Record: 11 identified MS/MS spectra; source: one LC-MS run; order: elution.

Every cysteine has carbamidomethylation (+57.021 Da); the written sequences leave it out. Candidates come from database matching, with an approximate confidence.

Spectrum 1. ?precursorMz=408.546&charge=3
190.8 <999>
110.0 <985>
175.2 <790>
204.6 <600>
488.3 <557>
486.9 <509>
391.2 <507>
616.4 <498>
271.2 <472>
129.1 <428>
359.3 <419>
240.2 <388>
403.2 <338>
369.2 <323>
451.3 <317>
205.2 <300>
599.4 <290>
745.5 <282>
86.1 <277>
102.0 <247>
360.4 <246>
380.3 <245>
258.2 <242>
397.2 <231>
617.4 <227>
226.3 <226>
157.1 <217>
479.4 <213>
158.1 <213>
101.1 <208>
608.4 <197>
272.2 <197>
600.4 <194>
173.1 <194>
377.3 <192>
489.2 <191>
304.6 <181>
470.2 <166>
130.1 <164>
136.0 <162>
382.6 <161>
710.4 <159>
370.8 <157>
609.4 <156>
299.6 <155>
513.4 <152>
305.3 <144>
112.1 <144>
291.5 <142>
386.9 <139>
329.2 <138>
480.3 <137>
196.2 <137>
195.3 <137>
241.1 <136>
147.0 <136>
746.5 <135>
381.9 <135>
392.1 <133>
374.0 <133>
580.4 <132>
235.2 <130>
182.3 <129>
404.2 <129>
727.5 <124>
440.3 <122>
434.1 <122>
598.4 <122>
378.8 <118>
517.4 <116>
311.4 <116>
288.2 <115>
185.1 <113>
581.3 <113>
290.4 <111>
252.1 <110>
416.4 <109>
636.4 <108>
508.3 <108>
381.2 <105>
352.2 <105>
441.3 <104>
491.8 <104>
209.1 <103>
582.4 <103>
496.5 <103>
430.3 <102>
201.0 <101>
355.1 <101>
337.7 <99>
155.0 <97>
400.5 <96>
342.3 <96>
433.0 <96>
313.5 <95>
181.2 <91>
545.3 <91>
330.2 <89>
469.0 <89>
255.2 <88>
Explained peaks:
| m/z | ion |
|---|---|
| 110.0 | immonium H |
| 175.2 | y1 |
| 204.6 | b3^2 |
| 488.3 | y4 |
| 391.2 | b3-NH3 |
| 616.4 | y5 |
| 271.2 | b2 |
| 129.1 | a1 |
| 359.3 | y3 |
| 240.2 | b4^2 |
| 369.2 | b6^2 |
| 745.5 | y6 |
| 86.1 | immonium L/I |
| 617.4 | y5 iso1 |
| 479.4 | b4 |
| 608.4 | b5 |
| 489.2 | y4 iso1 |
| 746.5 | y6 iso1 |
| 392.1 | b3-NH3 iso1 |
| 288.2 | y2 |
| 342.3 | y3-NH3 |
Assignment: RNHAEQEAIR
Posterior probability: 99%
Protein: Uncharacterized protein (TGME49_239300, S8GG84); Residues: 433-442; Neutral mass: 1222.616 Da

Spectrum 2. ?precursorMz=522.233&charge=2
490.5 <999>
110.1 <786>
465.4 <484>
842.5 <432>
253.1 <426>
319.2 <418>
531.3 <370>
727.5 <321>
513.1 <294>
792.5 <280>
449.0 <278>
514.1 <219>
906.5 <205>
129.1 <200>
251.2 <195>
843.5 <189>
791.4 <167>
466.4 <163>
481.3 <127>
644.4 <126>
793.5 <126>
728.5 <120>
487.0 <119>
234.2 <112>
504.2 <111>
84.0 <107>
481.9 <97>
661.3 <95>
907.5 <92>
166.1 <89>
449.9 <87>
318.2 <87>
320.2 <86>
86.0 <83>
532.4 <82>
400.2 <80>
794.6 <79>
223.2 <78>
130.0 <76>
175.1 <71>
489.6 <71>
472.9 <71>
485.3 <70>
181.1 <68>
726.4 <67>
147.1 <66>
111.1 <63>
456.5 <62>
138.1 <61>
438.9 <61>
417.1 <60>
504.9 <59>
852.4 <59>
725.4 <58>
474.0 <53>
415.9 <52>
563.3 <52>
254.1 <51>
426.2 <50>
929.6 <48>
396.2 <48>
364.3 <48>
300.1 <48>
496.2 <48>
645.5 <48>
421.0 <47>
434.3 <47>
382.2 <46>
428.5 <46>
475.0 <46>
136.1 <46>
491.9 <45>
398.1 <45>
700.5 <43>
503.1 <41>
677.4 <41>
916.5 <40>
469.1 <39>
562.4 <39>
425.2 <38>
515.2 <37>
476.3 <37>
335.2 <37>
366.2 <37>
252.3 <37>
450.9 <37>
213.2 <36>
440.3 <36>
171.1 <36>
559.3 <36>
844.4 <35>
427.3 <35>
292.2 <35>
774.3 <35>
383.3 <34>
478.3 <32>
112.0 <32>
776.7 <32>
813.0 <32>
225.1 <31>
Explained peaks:
| m/z | ion |
|---|---|
| 253.1 | b2 |
| 319.2 | y3 |
| 531.3 | y5 |
| 906.5 | y8 |
| 791.4 | y7 |
| 644.4 | y6 |
| 907.5 | y8 iso1 |
| 86.0 | immonium L/I |
| 532.4 | y5 iso1 |
| 400.2 | b3 |
| 175.1 | y1 |
| 725.4 | b6 |
| 645.5 | y6 iso1 |
| 434.3 | y4 |
| 382.2 | b3-H2O |
| 225.1 | a2 |
Assignment: HDM(ox)LPDSGR
Posterior probability: 99%
Protein: Uncharacterized protein (TGME49_259610, S8F7D4); Residues: 145-153; Neutral mass: 1042.451 Da

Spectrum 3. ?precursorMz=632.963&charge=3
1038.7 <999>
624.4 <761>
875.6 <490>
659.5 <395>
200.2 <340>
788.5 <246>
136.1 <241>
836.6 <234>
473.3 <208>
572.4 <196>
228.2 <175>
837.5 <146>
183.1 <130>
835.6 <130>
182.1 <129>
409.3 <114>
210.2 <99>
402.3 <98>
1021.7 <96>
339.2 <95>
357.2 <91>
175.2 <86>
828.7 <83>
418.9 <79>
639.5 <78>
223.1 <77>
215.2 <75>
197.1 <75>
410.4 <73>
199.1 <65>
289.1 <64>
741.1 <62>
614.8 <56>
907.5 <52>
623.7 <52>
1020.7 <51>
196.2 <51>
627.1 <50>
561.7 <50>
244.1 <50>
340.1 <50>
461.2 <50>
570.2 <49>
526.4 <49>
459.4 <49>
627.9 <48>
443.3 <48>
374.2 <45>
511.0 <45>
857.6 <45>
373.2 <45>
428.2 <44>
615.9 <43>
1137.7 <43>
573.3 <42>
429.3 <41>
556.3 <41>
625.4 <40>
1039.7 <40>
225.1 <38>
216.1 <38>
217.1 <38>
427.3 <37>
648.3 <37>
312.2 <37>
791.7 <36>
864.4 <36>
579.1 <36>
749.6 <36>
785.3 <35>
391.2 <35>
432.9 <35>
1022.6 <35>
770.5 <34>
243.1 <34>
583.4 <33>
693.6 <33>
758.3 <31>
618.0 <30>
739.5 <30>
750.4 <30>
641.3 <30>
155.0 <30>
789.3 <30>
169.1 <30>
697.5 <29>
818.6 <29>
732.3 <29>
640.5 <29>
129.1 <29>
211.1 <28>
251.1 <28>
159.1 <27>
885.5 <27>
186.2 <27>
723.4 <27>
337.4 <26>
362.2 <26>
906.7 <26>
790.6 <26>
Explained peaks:
| m/z | ion |
|---|---|
| 409.3 | y3 |
| 175.2 | y1 |
| 828.7 | y14^2 |
| 556.3 | y4 |
| 864.4 | y7 |
| 758.3 | b7 |
Assignment: QISANEDQFNGHFPHR
Posterior probability: 90%
Protein: Beta-hydroxyacyl-acyl carrier protein dehydratase (FABZ) (TGME49_321570, A0A125YY88); Residues: 123-138; Neutral mass: 1895.867 Da

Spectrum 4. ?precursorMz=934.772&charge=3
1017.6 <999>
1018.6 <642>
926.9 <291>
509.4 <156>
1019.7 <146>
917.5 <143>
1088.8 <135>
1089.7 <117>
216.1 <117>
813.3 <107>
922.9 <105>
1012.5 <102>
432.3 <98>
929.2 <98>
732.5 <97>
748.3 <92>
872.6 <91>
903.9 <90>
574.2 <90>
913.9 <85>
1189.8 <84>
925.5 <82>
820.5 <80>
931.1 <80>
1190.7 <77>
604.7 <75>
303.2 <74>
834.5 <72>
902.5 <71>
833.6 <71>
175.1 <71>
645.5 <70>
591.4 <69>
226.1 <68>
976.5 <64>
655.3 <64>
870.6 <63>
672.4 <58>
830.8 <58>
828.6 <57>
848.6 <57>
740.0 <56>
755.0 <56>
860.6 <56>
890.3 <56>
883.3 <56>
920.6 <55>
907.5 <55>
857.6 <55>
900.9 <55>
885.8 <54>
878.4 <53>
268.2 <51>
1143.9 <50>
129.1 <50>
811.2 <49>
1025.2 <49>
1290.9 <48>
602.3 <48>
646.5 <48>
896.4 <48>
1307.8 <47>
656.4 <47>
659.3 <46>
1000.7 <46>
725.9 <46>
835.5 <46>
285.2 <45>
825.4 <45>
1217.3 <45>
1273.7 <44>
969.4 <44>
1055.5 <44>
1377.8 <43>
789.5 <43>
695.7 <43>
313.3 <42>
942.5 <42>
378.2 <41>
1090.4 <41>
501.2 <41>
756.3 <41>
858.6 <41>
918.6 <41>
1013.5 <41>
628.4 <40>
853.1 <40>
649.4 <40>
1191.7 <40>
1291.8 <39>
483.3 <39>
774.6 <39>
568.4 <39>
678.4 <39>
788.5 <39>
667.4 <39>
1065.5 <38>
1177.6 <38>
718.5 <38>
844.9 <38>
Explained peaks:
| m/z | ion |
|---|---|
| 1017.6 | y11 |
| 1018.6 | y11 iso1 |
| 509.4 | y11^2 or a5 |
| 1088.8 | y12 |
| 1089.7 | y12 iso1 |
| 216.1 | b2 |
| 1012.5 | b10 |
| 432.3 | y4 |
| 929.2 | parent-H2O^3 |
| 732.5 | y8 |
| 574.2 | y6 |
| 1189.8 | y13 |
| 925.5 | b9 |
| 1190.7 | y13 iso1 |
| 303.2 | b3 |
| 833.6 | y9 |
| 175.1 | y1 |
| 645.5 | y7 |
| 740.0 | y16^2 |
| 920.6 | y10 |
| 1290.9 | y14 |
| 285.2 | b3-H2O |
| 1377.8 | y15 |
| 1013.5 | b10 iso1 |
| 1291.8 | y14 iso1 |
Assignment: SQSFSGTETSPQSTSTTAPSTSAAAVASR
Posterior probability: 99%
Protein: Uncharacterized protein (TGRH88_025310, A0A7J6K8H3); Residues: 839-867; Neutral mass: 2801.294 Da

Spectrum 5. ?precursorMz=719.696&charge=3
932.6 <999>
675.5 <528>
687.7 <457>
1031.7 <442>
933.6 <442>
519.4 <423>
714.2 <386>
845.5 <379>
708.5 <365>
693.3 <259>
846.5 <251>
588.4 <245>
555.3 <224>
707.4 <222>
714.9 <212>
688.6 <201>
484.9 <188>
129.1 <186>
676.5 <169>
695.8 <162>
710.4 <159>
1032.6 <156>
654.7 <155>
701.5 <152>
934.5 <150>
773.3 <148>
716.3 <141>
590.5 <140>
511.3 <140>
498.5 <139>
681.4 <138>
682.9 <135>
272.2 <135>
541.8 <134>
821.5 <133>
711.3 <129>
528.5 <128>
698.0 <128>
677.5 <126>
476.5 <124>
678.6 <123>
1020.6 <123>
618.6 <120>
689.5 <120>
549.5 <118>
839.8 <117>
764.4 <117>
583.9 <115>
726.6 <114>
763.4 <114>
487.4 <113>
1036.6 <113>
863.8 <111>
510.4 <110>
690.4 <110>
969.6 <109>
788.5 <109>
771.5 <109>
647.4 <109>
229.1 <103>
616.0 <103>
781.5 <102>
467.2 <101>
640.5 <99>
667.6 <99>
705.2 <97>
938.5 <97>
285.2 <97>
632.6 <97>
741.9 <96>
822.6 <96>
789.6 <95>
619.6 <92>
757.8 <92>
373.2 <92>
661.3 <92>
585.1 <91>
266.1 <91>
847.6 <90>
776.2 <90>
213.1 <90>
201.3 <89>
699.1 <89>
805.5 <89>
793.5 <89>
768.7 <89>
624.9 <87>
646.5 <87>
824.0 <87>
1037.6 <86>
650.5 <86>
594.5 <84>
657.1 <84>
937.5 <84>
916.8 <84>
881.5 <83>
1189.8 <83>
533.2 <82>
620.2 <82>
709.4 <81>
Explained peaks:
| m/z | ion |
|---|---|
| 932.6 | y9 |
| 675.5 | y6 |
| 1031.7 | y10 |
| 933.6 | y9 iso1 |
| 519.4 | b11-H2O^2 |
| 845.5 | y8 |
| 846.5 | y8 iso1 |
| 588.4 | y5 |
| 707.4 | b7 |
| 484.9 | b10^2 |
| 129.1 | b2 |
| 676.5 | y6 iso1 |
| 1032.6 | y10 iso1 |
| 272.2 | y2 |
| 821.5 | b9 |
| 528.5 | b11^2 |
| 839.8 | y17^2 |
| 764.4 | b8 |
| 788.5 | y7 |
| 771.5 | y7-NH3 |
| 741.9 | b16^2 |
| 266.1 | b3 |
| 657.1 | b14^2 |
Assignment: GAHITNLGGM(ox)SAVSGLSSQTPR
Posterior probability: 99%
Protein: PP-loop family protein (TGME49_215100, S8EZD0); Residues: 1763-1784; Neutral mass: 2156.066 Da

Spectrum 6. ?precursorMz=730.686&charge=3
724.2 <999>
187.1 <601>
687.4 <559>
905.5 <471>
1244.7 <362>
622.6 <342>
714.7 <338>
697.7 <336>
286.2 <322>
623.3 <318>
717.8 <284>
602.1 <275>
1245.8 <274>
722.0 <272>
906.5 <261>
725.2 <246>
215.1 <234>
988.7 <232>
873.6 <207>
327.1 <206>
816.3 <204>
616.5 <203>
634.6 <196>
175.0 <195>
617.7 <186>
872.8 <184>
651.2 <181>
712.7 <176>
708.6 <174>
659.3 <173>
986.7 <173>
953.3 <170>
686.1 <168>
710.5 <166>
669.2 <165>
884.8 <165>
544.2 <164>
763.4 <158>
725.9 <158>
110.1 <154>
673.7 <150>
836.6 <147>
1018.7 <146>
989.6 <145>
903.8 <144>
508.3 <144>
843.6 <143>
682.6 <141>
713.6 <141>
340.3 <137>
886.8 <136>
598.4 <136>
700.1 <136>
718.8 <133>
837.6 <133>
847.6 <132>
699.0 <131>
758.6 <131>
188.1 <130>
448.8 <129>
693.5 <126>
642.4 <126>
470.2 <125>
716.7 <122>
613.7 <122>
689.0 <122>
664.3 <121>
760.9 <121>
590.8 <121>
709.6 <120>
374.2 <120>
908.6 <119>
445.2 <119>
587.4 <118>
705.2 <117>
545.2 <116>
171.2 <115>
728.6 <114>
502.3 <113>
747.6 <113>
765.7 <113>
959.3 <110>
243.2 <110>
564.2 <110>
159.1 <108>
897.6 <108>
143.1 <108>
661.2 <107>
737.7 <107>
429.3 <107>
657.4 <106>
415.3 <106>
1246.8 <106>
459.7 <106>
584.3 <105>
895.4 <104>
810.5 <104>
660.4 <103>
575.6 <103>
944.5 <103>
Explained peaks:
| m/z | ion |
|---|---|
| 187.1 | a2 |
| 905.5 | y8 |
| 1244.7 | y11 |
| 622.6 | y11^2 |
| 286.2 | b3 |
| 1245.8 | y11 iso1 |
| 906.5 | y8 iso1 |
| 215.1 | b2 |
| 988.7 | y18^2 |
| 175.0 | y1 |
| 953.3 | y17^2 |
Assignment: TIAVDSEETPELPSSSEKDR
Posterior probability: 99%
Protein: Regulator of chromosome condensation (RCC1) repeat-containing protein (TGME49_310290, S8ES19); Residues: 702-721; Neutral mass: 2189.036 Da

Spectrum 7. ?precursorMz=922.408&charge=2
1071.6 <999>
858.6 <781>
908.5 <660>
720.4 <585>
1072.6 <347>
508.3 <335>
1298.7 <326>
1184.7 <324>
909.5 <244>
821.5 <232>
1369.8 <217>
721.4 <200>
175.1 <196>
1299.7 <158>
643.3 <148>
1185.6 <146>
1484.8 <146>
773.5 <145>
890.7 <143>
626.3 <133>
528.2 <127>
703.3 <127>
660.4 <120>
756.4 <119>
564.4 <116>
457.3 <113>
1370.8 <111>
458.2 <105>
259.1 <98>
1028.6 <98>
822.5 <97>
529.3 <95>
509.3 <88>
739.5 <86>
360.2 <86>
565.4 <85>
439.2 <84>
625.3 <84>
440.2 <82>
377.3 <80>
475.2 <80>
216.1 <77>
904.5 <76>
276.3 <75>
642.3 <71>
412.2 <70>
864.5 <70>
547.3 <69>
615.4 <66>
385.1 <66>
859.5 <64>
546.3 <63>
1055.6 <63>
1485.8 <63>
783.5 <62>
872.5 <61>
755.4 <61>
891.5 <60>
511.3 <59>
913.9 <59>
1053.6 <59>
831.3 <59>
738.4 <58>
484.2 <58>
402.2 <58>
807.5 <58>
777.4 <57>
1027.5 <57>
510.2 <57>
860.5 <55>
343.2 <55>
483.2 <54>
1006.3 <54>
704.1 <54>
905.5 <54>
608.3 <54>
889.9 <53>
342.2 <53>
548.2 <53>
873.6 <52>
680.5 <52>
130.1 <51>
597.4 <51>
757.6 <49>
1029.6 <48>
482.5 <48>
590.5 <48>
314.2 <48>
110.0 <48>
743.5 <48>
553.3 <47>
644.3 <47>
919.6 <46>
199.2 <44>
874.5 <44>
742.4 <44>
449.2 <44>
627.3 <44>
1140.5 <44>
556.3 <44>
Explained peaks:
| m/z | ion |
|---|---|
| 1071.6 | y9 |
| 908.5 | y8 |
| 720.4 | y6 |
| 1072.6 | y9 iso1 |
| 508.3 | y4 |
| 1298.7 | y11 |
| 1184.7 | y10 |
| 909.5 | y8 iso1 |
| 821.5 | y7 |
| 1369.8 | y12 |
| 721.4 | y6 iso1 |
| 175.1 | y1 |
| 1299.7 | y11 iso1 |
| 643.3 | b7-NH3 |
| 1185.6 | y10 iso1 |
| 1484.8 | y13 |
| 773.5 | b8 |
| 528.2 | b6-H2O |
| 660.4 | b7 |
| 756.4 | b8-NH3 |
| 457.3 | b5-H2O |
| 1370.8 | y12 iso1 |
| 259.1 | b3 |
| 822.5 | y7 iso1 |
| 509.3 | y4 iso1 |
| 360.2 | b4 |
| 377.3 | y3 |
| 475.2 | b5 |
| 276.3 | y2 |
| 642.3 | b7-H2O |
| 546.3 | b6 |
| 1485.8 | y13 iso1 |
| 755.4 | b8-H2O |
| 1053.6 | y9-H2O |
| 343.2 | b4-NH3 |
| 342.2 | b4-H2O |
| 757.6 | b8-NH3 iso1 |
| 644.3 | b7-NH3 iso1 |
Assignment: SGNTDANLYSTPDMTTR
Posterior probability: 99%
Protein: Uncharacterized protein (TGME49_239300, S8GG84); Residues: 42-58; Neutral mass: 1842.801 Da

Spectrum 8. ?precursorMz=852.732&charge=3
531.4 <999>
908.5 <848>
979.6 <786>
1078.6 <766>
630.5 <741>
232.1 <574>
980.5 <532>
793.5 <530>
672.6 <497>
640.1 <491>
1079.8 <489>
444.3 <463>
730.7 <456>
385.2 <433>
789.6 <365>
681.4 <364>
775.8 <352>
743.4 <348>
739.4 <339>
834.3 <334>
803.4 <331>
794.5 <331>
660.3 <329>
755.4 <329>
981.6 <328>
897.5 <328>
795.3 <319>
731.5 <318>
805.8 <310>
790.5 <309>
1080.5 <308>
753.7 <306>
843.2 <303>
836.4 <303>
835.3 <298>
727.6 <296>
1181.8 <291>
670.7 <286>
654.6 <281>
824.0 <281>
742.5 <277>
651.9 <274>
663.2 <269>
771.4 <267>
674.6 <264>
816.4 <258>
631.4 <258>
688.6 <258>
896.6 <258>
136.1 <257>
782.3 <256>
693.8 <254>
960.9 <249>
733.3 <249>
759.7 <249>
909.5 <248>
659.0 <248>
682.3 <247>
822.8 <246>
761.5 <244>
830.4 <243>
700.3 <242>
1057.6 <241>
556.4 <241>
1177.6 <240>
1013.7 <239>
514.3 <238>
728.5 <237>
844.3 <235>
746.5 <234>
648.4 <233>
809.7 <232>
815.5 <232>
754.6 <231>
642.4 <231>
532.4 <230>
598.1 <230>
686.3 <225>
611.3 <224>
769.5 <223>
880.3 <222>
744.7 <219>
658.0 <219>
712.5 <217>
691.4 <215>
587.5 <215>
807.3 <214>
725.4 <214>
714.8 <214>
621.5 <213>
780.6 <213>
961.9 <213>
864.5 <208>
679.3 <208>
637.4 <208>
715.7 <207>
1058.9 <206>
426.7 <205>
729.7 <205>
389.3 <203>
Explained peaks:
| m/z | ion |
|---|---|
| 531.4 | y5 |
| 908.5 | y8 |
| 979.6 | y9 |
| 1078.6 | y10 |
| 630.5 | y6 |
| 980.5 | y9 iso1 |
| 793.5 | y7 |
| 640.1 | y12^2 or b12^2 |
| 1079.8 | y10 iso1 |
| 444.3 | y4 |
| 385.2 | b3-H2O |
| 789.6 | b15^2 or b7 |
| 681.4 | b13-H2O^2 or y13-H2O^2 |
| 834.3 | y16^2 |
| 794.5 | y7 iso1 |
| 771.4 | b7-H2O |
| 631.4 | y6 iso1 |
| 136.1 | immonium Y |
| 909.5 | y8 iso1 |
| 1177.6 | b11 or y11 |
| 514.3 | b4-H2O or y5-NH3 |
Assignment: ELCESGITAESTTVVADYVSPDGR
Posterior probability: 99%
Protein: Cysteine repeat modular protein B (TGRH88_015880, A0A7J6KC99); Residues: 4745-4768; Neutral mass: 2555.174 Da

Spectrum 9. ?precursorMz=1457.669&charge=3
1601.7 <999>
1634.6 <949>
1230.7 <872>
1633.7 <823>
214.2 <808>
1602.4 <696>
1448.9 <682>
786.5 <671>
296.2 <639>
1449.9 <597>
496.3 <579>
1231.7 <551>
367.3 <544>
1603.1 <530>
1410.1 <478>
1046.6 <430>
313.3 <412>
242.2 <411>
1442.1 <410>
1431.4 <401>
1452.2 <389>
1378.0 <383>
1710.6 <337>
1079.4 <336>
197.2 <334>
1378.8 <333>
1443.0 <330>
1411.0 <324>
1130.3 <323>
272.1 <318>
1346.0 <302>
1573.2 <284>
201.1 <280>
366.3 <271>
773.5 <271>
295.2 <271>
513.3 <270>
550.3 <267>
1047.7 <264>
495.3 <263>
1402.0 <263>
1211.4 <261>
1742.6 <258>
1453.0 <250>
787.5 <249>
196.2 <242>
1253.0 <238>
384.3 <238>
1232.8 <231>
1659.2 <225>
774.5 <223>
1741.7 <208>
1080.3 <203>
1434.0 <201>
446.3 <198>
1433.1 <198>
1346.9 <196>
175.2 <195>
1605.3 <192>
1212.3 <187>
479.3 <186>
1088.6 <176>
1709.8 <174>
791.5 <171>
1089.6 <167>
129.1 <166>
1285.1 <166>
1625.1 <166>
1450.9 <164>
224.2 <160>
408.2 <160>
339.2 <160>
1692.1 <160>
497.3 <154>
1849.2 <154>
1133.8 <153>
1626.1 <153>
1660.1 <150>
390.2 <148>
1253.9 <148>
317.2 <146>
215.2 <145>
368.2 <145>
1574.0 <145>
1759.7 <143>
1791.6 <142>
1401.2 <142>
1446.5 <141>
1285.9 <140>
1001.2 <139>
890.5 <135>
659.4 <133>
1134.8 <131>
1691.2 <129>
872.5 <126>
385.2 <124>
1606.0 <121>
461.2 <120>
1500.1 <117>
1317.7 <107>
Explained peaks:
| m/z | ion |
|---|---|
| 1230.7 | y11 |
| 1633.7 | y30^2 |
| 214.2 | a2 |
| 1448.9 | y13 |
| 786.5 | y7 |
| 1449.9 | y13 iso1 |
| 496.3 | b5-NH3 or b9^2 |
| 1231.7 | y11 iso1 |
| 1046.6 | y9 |
| 313.3 | b3 |
| 242.2 | b2 |
| 1442.1 | y26^2 |
| 1378.0 | y25^2 |
| 1079.4 | y20^2 |
| 366.3 | b4-H2O |
| 773.5 | b7-H2O |
| 295.2 | b3-H2O |
| 513.3 | b5 |
| 1047.7 | y9 iso1 |
| 495.3 | b5-H2O |
| 1211.4 | y22^2 |
| 787.5 | y7 iso1 |
| 384.3 | b4 |
| 1741.7 | y32^2 |
| 446.3 | y4 |
| 175.2 | y1 |
| 1088.6 | b10-H2O |
| 791.5 | b7 |
| 1285.1 | y23^2 |
| 1133.8 | y10 |
| 317.2 | y3 |
| 1001.2 | y19^2 |
| 890.5 | b8 |
| 659.4 | b6-NH3 |
| 1134.8 | y10 iso1 |
| 1691.2 | y31^2 |
| 872.5 | b8-H2O |
Assignment: QIAAEYDVTDGPNDQGEM(ox)YTRPGILGDAFPSPYPNEEAAR
Posterior probability: 99%
Protein: Cytochrome c1, heme protein (TGME49_246540, A0A125YTU2); Residues: 218-257; Neutral mass: 4369.985 Da

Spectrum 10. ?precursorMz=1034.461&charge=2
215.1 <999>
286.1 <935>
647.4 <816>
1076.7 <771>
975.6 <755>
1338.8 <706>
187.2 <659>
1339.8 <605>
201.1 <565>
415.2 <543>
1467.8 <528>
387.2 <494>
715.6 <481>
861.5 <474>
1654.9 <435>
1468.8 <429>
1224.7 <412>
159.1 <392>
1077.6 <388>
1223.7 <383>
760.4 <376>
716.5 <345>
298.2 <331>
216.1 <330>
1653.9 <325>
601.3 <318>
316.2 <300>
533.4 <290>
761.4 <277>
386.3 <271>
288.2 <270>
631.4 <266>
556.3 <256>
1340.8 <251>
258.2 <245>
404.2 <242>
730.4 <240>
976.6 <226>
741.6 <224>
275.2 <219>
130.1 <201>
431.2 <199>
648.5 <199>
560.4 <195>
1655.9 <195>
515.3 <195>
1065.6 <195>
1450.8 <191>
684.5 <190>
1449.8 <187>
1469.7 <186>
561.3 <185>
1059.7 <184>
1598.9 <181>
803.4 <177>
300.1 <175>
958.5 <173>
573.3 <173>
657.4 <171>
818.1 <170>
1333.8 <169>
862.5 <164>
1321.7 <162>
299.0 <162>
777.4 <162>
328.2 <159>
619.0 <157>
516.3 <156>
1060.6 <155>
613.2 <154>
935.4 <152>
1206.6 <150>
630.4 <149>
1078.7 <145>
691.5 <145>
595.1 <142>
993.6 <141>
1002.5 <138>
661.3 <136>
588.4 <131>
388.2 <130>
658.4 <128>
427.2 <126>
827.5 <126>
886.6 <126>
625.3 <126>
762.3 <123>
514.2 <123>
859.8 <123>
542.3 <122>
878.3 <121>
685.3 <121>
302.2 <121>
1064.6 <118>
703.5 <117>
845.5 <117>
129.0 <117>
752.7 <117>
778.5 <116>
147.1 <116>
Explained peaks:
| m/z | ion |
|---|---|
| 215.1 | b2 |
| 286.1 | b3 |
| 647.4 | y5 |
| 1076.7 | y9 |
| 975.6 | y8 |
| 1338.8 | y11 |
| 187.2 | a2 |
| 1339.8 | y11 iso1 |
| 415.2 | b4 |
| 1467.8 | y12 |
| 861.5 | y7 |
| 1468.8 | y12 iso1 |
| 159.1 | immonium W |
| 1077.6 | y9 iso1 |
| 1223.7 | y10 |
| 760.4 | y6 |
| 1653.9 | y13 |
| 601.3 | b5 |
| 533.4 | y4 |
| 258.2 | a3 or y2-NH3 |
| 404.2 | y3 |
| 730.4 | b6 |
| 976.6 | y8 iso1 |
| 275.2 | y2 |
| 648.5 | y5 iso1 |
| 515.3 | y4-H2O |
| 1065.6 | a9 |
| 958.5 | y8-NH3 |
| 573.3 | a5 |
| 862.5 | y7 iso1 |
| 1321.7 | y11-NH3 |
| 1206.6 | y10-NH3 |
| 630.4 | y5-NH3 |
| 827.5 | b7-H2O or y13^2 |
| 845.5 | b7 |
| 147.1 | y1 |
Assignment: DVAEWEDFTNTLNEEQK
Posterior probability: 99%
Protein: DnaJ domain-containing protein (TGME49_267430, S8EVU5); Residues: 360-376; Neutral mass: 2066.907 Da

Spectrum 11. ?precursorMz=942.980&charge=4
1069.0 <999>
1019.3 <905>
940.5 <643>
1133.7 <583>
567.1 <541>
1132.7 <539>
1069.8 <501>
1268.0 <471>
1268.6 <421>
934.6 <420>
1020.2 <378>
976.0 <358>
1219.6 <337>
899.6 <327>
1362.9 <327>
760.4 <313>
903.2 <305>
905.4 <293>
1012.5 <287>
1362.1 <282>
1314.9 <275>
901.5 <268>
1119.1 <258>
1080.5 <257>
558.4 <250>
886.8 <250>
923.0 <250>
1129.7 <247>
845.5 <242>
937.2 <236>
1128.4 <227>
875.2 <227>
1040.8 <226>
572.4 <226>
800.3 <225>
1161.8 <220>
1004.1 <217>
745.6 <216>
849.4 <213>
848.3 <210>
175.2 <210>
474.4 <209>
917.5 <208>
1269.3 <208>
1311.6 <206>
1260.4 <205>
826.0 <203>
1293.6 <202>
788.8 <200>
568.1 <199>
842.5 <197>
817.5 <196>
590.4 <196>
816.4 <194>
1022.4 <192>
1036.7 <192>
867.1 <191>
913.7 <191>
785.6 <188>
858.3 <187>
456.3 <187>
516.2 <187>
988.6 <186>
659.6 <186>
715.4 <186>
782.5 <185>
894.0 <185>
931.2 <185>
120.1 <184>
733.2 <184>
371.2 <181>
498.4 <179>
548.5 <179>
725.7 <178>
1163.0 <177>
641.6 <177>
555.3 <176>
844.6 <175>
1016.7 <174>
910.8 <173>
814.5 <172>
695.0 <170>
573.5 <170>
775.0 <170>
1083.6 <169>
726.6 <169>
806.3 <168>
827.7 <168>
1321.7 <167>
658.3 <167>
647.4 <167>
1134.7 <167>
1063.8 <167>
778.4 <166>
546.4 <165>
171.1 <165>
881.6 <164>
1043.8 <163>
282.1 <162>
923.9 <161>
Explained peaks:
| m/z | ion |
|---|---|
| 1069.0 | y19^2 |
| 1019.3 | y18^2 |
| 567.1 | y10^2 |
| 1132.7 | y10 |
| 1268.0 | y23^2 |
| 934.6 | y8 or b9 |
| 1219.6 | y22^2 |
| 760.4 | y6 |
| 1362.1 | y25^2 |
| 572.4 | b6-H2O |
| 1161.8 | y21^2 |
| 175.2 | y1 |
| 474.4 | b5-NH3 |
| 917.5 | b9-NH3 or y8-NH3 |
| 1311.6 | y24^2 |
| 590.4 | b6 |
| 867.1 | b17^2 |
| 659.6 | y5 |
| 120.1 | immonium F |
| 910.8 | b18^2 |
| 647.4 | b7 |
| 546.4 | y4 |
Assignment: ASFNAVGWTLTSPDSVVSAPRPWPLPTSSTLQQDR
Posterior probability: 99%
Protein: P-type ATPase A domain-containing protein (TGME49_318460, S8F9H9); Residues: 727-761; Neutral mass: 3767.891 Da

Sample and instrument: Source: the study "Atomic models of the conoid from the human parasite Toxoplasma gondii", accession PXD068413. The sample was prepared from Toxoplasma gondii. Peptides were generated by digestion with trypsin. Tandem mass spectra were obtained on Orbitrap Eclipse. The fragment scans are low resolution (about ±0.5 m/z).